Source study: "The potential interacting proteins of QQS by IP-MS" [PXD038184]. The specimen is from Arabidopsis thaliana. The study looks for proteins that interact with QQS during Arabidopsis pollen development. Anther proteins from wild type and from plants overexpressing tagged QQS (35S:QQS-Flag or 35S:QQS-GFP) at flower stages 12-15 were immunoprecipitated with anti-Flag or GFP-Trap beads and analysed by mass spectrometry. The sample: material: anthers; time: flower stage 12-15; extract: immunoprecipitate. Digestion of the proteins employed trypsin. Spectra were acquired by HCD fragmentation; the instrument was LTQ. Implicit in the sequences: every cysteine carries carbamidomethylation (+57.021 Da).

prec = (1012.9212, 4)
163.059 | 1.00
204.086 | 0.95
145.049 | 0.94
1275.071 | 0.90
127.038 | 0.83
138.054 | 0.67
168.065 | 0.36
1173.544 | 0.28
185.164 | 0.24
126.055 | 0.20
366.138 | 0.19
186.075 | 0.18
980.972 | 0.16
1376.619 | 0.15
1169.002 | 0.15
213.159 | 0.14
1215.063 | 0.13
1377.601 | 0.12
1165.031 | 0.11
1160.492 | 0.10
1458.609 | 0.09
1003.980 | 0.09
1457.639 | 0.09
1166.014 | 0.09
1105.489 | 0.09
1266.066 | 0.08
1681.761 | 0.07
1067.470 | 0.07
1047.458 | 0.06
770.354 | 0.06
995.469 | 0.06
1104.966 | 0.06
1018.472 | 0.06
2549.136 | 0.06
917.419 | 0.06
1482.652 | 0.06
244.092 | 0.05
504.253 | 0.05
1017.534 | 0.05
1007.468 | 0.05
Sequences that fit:
  IVQDFTEYAN(+1702.58)FTFHEYGHK 90%
Modified residues: an N-glycan of composition HexNAc2Hex8 on N10
Formula: C174H254N28O82
Mass error: -0.2 ppm
Cleavages seen: 5 of 18
Observed mass: 4047.656 Da
Residues whose order the peaks leave open: I1-V2, Q3-F11, H14-E15, Y16-K19
Peak identities: {"138.054": "oxonium HexNAc fragment", "168.065": "oxonium HexNAc-2H2O", "185.164": "a2", "186.075": "oxonium HexNAc-H2O", "204.086": "oxonium HexNAc", "213.159": "b2", "244.092": "int QD", "366.138": "oxonium HexHexNAc", "504.253": "y4", "770.354": "y6", "917.419": "y7", "1018.472": "y8", "1067.470": "y17(2+)", "1173.544": "Y0(2+)", "1275.071": "Y1(2+)", "1376.619": "Y2(2+)", "1457.639": "Y3(2+)", "2549.136": "Y1"}